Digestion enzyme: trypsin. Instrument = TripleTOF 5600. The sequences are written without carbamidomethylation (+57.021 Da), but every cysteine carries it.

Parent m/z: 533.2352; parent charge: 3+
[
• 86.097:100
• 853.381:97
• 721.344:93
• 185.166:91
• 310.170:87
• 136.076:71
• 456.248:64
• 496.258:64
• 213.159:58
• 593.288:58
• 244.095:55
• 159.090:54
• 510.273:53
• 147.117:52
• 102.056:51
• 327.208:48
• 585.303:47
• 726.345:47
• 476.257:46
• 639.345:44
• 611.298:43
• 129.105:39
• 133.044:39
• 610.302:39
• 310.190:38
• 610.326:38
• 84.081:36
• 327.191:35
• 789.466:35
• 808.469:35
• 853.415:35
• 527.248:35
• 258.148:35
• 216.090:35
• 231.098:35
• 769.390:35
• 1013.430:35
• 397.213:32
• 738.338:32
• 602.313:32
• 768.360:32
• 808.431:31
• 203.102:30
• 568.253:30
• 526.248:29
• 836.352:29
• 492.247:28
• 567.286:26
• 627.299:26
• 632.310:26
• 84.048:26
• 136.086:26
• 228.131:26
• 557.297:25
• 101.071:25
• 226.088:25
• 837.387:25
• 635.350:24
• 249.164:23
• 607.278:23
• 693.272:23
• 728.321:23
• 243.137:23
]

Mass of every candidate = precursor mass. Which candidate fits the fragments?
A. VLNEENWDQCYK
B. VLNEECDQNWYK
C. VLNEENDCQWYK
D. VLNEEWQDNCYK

B; VLNEECDQNWYK. Matches among the b and y ions: 5 for A, 8 for B, 6 for C and 5 for D.

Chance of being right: 0.99
Fragment matches:
84.081: imm K-NH3
86.097: imm L/I
101.071: imm Q
102.056: imm E
129.105: y1-H2O+
133.044: imm C(cam)
136.076: imm Y
159.090: imm W
185.166: a2+
213.159: b2+
327.208: b3+
456.248: b4+
496.258: y3+
557.297: a5+
567.286: b5-H2O+
568.253: b5-NH3+
585.303: b5+
610.302: y4+
693.272: y10++
721.344: y5-NH3+
836.352: y6-NH3+
853.381: y6+
1013.430: y7+